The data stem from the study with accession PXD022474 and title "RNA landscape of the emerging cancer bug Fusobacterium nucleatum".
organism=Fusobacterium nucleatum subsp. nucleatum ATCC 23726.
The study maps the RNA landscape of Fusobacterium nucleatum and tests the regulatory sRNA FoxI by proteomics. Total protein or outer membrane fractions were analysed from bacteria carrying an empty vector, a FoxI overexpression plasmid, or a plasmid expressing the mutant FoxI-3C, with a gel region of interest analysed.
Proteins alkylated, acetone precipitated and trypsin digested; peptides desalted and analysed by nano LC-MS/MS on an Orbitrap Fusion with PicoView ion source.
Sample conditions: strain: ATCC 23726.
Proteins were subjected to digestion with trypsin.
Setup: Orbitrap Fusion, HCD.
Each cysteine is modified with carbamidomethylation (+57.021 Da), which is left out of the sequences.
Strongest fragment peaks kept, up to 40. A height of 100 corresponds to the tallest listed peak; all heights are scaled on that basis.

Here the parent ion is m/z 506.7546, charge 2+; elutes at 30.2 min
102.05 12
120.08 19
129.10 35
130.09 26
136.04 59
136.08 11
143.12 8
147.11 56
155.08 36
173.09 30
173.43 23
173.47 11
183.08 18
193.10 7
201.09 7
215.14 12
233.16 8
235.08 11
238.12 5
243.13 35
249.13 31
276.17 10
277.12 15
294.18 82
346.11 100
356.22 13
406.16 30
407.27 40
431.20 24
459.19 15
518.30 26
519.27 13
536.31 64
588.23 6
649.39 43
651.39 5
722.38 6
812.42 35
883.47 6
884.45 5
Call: EAM(diox)IELFK
Reliability: unlikely, 30%
Not ruled out: EAM(diox)LELFK, unlikely, 30%; EAM(diox)IEIFK, unlikely, 30%
The sequence fits with Ile and with Leu.
Fragment assignments (first sequence): [(147.11, "y1"), (294.18, "y2"), (407.27, "y3"), (536.31, "y4"), (649.39, "y5"), (812.42, "y6"), (883.47, "y7"), (201.09, "b2"), (129.10, "y1-H2O"), (130.09, "y1-NH3"), (276.17, "y2-H2O"), (518.30, "y4-H2O"), (183.08, "b2-H2O"), (346.11, "b3-H2O"), (459.19, "b4-H2O"), (588.23, "b5-H2O"), (102.05, "a1"), (173.09, "a2"), (215.14, "int. IE-CO"), (235.08, "int. AM(diox)"), (243.13, "int. IE"), (249.13, "int. M(diox)I-CO"), (277.12, "int. M(diox)I"), (356.22, "int. IEL"), (406.16, "int. M(diox)IE"), (120.08, "F immonium")]